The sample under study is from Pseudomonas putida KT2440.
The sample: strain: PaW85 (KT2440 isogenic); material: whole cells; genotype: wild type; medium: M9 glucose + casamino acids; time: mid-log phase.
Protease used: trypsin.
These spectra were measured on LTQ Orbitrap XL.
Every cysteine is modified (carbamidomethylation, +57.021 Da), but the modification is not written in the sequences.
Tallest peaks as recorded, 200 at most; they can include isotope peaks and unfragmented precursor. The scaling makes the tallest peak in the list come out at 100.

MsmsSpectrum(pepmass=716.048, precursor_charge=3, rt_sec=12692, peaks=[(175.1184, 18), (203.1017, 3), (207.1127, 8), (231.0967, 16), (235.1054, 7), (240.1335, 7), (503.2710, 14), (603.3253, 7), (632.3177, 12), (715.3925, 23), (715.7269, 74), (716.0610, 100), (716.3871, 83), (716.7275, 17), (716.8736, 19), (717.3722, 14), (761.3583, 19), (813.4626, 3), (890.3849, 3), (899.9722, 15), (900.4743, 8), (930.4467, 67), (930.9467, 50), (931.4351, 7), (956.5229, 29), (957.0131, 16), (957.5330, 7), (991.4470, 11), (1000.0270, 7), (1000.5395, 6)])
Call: FSLSLRPILGATEEEAWAR (confidence 0.99)
Molecular formula: C97H152N26O29; Theoretical neutral mass: 2145.1219 Da; Share of listed intensity explained: 25%; Organism: Pseudomonas putida; Measured neutral mass: 2145.122 Da; Order not fixed by the main ion series: S4-A11, A16-A18
Interpreted peaks:
y1 175.12
internal TE-CO 203.10
a2 207.11
internal TE 231.10
b2 235.11
y4 503.27
y5 632.32
y6 761.36
y7 890.38
y16++ 899.97
y16++ M+1 900.47
y17++ 956.52
y8 991.45
y18++ 1000.03